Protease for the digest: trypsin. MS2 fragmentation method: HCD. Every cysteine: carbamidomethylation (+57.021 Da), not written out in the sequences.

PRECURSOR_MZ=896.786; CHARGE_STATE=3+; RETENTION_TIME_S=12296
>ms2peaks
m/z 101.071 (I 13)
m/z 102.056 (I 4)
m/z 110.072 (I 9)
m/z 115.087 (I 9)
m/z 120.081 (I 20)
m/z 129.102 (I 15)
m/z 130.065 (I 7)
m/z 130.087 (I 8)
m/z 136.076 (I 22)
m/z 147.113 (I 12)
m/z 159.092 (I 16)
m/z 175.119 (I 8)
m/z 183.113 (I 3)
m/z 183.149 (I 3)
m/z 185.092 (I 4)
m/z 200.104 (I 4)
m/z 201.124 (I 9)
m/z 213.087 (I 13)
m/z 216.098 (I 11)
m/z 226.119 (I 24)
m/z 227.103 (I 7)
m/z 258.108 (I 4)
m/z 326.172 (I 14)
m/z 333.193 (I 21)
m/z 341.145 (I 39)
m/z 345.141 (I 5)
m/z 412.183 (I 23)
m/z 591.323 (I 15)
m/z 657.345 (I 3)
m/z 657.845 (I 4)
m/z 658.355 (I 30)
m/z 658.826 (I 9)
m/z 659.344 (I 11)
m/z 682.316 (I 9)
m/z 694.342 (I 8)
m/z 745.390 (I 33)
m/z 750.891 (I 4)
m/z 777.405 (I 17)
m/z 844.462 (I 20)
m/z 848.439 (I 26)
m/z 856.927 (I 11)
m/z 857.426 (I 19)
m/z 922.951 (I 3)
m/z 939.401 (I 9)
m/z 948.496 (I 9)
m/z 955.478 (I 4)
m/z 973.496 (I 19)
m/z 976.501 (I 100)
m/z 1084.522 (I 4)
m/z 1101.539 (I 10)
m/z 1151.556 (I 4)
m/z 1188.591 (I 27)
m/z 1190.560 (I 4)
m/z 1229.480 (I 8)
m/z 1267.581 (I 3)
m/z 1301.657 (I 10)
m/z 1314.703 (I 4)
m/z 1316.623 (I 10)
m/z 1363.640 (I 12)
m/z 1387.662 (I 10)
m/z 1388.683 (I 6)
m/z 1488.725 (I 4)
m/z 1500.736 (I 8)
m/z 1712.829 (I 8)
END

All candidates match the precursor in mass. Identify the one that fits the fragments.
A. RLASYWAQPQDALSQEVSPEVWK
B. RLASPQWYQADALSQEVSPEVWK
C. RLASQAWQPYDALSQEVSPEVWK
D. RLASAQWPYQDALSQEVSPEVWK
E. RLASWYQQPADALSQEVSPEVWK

Answer: A

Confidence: near certain, 99%
Labelled peaks: 101.071 [Q immonium], 102.056 [E immonium], 129.102 [y1-H2O], 130.087 [y1-NH3], 136.076 [Y immonium], 147.113 [y1], 159.092 [W immonium], 183.113 [int. LS-H2O], 185.092 [int. SP], 200.104 [int. AQ], 201.124 [int. LS], 216.098 [int. SQ], 226.119 [int. QP], 227.103 [int. PE], 258.108 [int. QE], 326.172 [int. PEV], 333.193 [y2], 341.145 [int. PQD], 345.141 [int. SQE], 412.183 [int. PQDA], 591.323 [b5], 658.355 [y5], 658.826 [b11++], 694.342 [b12++], 745.390 [y6], 750.891 [b13++], 777.405 [b6], 844.462 [y7], 848.439 [b7], 856.927 [y15++], 857.426 [y15++ iso1], 922.951 [b16++], 955.478 [y8-H2O], 973.496 [y8], 976.501 [b8], 1084.522 [y9-NH3], 1101.539 [y9], 1188.591 [y10], 1301.657 [y11], 1316.623 [b11], 1387.662 [b12], 1500.736 [b13], 1712.829 [y15]